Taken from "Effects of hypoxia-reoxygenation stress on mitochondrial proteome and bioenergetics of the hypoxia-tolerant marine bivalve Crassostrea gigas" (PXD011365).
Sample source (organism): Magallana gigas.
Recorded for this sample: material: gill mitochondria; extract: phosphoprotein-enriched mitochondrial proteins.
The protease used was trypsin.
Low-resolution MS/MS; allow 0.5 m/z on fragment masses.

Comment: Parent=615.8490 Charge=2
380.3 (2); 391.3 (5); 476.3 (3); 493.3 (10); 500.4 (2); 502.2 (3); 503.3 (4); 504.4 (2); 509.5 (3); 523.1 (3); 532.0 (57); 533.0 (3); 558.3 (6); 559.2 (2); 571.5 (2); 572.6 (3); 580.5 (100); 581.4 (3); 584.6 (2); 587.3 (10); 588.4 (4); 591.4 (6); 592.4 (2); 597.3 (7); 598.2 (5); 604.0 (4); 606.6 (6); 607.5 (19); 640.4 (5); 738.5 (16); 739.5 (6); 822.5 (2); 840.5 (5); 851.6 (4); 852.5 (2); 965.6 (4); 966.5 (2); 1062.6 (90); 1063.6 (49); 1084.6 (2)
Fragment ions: 380.3 = b4; 391.3 = y3; 476.3 = b5-NH3; 493.3 = b5; 504.4 = y4; 532.0 = y9 2+; 580.5 = y10 2+; 591.4 = y5; 592.4 = y5 isotope; 640.4 = b6; 738.5 = y6; 739.5 = y6 isotope; 822.5 = b8-H2O; 840.5 = b8; 851.6 = y7; 852.5 = y7 isotope; 965.6 = y8; 966.5 = y8 isotope; 1062.6 = y9; 1063.6 = y9 isotope; 1084.6 = b10
Best candidate: APPNLFSIMLK (confidence 0.99)
Calculated monoisotopic mass: 1229.6842 Da
Precursor mass error: -0.6 ppm
Precursor neutral mass: 1229.683 Da